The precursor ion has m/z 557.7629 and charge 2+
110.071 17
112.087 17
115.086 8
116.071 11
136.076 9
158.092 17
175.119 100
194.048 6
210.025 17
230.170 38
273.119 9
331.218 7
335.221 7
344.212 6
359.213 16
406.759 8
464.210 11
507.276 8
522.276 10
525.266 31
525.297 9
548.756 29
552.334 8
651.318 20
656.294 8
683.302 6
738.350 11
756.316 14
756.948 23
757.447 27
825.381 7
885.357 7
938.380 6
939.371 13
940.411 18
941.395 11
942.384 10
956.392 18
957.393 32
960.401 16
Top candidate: [TMT6plex]-EYESSDR, probability 99%
Chemical formula: C43[13C]4H72N11[15N]O19; Bond coverage: 6 of 6; Source protein: Protein-glutamine gamma-glutamyltransferase K (Tgm1, Q9JLF6); Observed mass: 1113.511 Da
Explained peaks: 112.087 (immonium R-NH3), 136.076 (immonium Y), 158.092 (y1-NH3), 175.119 (y1), 230.170 (tag ion), 273.119 (y2-NH3), 331.218 (a1), 359.213 (b1), 464.210 (y4), 522.276 (b2), 548.756 (precursor-H2O^2), 651.318 (b3), 738.350 (b4), 756.316 (y6), 825.381 (b5), 940.411 (b6)

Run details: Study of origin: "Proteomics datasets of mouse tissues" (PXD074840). Sample organism: Mus musculus. Conditions of this sample: strain: C57BL/6N; sex: male and female mixed in TMT set. Digestion protease: trypsin. The spectra come from Orbitrap Exploris 240, and fragmentation was by HCD.